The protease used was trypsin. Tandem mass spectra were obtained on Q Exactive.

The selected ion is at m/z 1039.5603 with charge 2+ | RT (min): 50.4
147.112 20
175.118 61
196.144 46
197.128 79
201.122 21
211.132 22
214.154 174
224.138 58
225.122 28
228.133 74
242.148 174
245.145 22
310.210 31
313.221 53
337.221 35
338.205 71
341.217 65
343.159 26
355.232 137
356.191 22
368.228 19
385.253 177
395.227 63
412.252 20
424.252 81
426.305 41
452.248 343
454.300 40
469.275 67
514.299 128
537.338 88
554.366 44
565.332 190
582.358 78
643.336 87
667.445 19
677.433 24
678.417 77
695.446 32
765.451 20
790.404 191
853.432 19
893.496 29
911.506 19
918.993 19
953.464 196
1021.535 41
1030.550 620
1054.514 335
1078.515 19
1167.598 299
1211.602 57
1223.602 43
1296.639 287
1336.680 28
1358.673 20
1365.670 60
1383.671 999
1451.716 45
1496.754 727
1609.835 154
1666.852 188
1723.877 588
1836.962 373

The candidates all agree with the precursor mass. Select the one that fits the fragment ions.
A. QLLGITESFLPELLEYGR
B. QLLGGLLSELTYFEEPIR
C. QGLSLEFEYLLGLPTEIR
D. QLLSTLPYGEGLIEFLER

The answer is B, QLLGGLLSELTYFEEPIR.

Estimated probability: 99%
Peak annotations: 1383.67 y11; 1496.75 y12; 1030.55 prec-H2O++; 1723.88 y15; 1836.96 y16; 452.25 b5-NH3; 1054.51 y8; 1167.60 y9; 1296.64 y10; 953.46 y7; 790.40 y6; 565.33 b6-NH3; 1666.85 y14; 385.25 y3; 242.15 b2; 214.15 a2; 1609.84 y13; 355.23 b3; 514.30 y4; 643.34 y5; 582.36 b6; 678.42 b7-NH3; 228.13 int. LGG; 338.21 b3-NH3; 469.28 b5; 341.22 int. LLGG; 395.23 b4-NH3; 175.12 y1; 1365.67 y11-H2O; 224.14 b2-H2O; 554.37 a6; 337.22 b3-H2O; 695.45 b7; 893.50 b9-H2O; 225.12 b2-NH3; 677.43 b7-H2O; 201.12 int. LS; 765.45 b8-NH3; 412.25 b4; 911.51 b9; 667.45 a7; 918.99 y16++; 853.43 y15-H2O++; 368.23 y3-NH3